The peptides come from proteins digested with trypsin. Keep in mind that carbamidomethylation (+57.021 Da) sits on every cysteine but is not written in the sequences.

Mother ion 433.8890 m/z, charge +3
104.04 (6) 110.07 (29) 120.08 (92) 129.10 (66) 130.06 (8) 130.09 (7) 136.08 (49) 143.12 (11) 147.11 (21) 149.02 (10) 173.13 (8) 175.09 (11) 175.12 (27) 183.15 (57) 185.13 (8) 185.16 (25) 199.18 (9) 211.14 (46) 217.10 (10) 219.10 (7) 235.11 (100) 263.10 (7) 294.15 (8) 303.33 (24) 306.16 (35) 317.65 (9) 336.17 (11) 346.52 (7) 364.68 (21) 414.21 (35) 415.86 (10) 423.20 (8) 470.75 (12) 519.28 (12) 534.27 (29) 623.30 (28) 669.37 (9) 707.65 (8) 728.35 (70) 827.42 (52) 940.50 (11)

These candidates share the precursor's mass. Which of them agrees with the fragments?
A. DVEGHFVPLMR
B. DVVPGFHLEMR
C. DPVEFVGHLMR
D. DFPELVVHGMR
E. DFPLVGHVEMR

Candidate E: DFPLVGHVEMR.

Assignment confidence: 99%
Peaks accounted for: 235.11 = a2 | 120.08 = Imm-F | 728.35 = y6 | 183.15 = internal-PL-CO | 827.42 = y7 | 211.14 = internal-PL | 306.16 = y2 | 414.21 = y7^2+ | 110.07 = Imm-H | 534.27 = y4 | 175.12 = y1 | 364.68 = y6^2+ | 470.75 = y8^2+ | 519.28 = y9^2+ | 336.17 = y5^2+ | 940.50 = y8 | 423.20 = internal-GHVE | 294.15 = internal-VGH | 346.52 = y9^3+ | 263.10 = b2